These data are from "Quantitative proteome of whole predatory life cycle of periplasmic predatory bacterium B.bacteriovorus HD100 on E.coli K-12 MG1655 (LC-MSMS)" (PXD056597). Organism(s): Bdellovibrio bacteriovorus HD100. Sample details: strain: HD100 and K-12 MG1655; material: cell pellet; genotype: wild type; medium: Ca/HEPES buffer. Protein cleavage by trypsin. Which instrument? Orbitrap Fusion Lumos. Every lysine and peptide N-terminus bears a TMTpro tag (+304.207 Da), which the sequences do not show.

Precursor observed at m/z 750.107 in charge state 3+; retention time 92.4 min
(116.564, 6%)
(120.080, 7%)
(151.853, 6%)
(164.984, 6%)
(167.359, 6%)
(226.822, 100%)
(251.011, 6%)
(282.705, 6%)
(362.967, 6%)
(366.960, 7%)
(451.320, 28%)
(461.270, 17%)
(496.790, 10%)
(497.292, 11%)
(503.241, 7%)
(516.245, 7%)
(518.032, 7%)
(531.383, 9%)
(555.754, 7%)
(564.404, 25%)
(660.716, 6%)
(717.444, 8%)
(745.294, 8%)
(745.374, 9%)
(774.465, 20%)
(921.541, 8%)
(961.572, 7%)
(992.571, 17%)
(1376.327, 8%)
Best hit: LIENFAIEYTSVLK (90%)
Chemical formula: C93[13C]14H172N18[15N]4O29; Calculated monoisotopic mass: 2247.3012 Da; Backbone bonds with an ion: 6 of 13; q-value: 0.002; Precursor neutral mass: 2247.299 Da
Assignments: {"F immonium": 120.080, "y_2++": 282.705, "y_1": 451.320, "b_2": 531.383, "y_2": 564.404, "b_4": 774.465, "b_5": 921.541, "b_6": 992.571}